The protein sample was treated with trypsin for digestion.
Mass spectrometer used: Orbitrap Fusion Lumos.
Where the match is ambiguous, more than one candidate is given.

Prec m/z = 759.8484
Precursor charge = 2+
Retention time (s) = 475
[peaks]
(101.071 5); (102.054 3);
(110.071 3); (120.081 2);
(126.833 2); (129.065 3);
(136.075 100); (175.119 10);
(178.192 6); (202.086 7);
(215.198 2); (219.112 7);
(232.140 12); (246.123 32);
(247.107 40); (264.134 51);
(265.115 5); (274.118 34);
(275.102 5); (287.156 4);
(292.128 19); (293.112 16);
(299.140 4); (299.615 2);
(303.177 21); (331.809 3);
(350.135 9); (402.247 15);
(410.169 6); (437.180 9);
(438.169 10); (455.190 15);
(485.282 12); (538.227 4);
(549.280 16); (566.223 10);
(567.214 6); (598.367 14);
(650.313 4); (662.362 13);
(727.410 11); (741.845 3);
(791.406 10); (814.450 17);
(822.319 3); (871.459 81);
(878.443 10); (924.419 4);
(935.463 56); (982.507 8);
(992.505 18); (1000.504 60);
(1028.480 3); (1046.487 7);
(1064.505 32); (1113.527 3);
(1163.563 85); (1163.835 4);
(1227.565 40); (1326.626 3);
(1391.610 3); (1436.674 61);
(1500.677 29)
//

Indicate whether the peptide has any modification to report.
Yes, the following: oxidation on M9.

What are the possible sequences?
QYYEGSEIM(ox)VAGR
Assignment confidence: high, 99%

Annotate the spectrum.
a1 (101.071), immonium E (102.054), internal AG (129.065), immonium Y (136.075), y1 (175.119), y2 (232.140), a2 (264.134), b2-H2O (274.118), b2-NH3 (275.102), b2 (292.128), internal YE (293.112), y3 (303.177), internal YEG (350.135), y4 (402.247), b3-H2O (437.180), b3-NH3 (438.169), b3 (455.190), y5-CH4SO (485.282), y5 (549.280), b4-H2O (566.223), y6-CH4SO (598.367), y6 (662.362), y7-CH4SO (727.410), y7 (791.406), y9-CH4SO (871.459), y8 (878.443), y9 (935.463), y10-CH4SO (1000.504), y10-H2O (1046.487), y10 (1064.505), y11-CH4SO (1163.563), y11 (1227.565), y12-CH4SO (1326.626)

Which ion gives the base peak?
m/z 136.075 is identified as immonium Y, representing the immonium ion of tyrosine.

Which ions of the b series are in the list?
b2 and b3.